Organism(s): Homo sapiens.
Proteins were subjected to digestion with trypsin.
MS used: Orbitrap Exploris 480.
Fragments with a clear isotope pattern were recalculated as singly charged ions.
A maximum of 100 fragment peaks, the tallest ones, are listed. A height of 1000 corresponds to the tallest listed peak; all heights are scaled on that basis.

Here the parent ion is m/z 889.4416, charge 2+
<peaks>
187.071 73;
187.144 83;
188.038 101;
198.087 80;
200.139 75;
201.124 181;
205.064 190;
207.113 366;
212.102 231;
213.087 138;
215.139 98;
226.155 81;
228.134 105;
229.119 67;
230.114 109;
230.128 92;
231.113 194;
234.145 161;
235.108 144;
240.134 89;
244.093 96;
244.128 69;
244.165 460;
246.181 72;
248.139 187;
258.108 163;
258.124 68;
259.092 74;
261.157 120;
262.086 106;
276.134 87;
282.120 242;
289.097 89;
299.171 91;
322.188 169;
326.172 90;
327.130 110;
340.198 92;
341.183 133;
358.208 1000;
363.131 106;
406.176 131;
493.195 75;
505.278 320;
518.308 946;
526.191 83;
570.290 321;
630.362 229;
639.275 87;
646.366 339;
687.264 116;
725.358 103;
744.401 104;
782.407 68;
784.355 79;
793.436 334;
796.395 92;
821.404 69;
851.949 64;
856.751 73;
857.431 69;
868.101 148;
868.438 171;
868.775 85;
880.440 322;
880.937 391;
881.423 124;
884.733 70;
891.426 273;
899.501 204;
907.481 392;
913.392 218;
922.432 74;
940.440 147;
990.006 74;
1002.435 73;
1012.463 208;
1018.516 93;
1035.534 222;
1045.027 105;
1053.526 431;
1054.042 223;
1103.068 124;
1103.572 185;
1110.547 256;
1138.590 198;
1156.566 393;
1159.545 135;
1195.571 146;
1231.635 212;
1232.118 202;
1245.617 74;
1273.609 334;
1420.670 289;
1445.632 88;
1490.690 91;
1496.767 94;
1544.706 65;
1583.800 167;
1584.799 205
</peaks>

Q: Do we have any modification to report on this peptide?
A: The answer is yes: carbamidomethylation on H1.

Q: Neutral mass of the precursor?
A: Applying (m/z − 1.00728) × 2 yields 1776.869 Da.

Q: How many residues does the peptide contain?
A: 15 residues.

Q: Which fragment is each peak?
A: 261.157: y2, 358.208: y3, 505.278: y4, 725.358: y6, 1496.767: y13, 1583.800: y14, 282.120: b2, 526.191: b4, 639.275: b5, 940.440: b8, 1053.526: b9, 1110.547: b10, 1273.609: b11, 1420.670: b12, 244.128: y2-NH3, 340.198: y3-H2O, 341.183: y3-NH3, 922.432: b8-H2O, 1245.617: a11, 880.440: parent-H2O 2+, 880.937: parent-NH3 2+, 1584.799: y14 M+1

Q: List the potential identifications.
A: {"H[Carbamidomethyl]SDELTSLLGYFPNK": "highly likely"}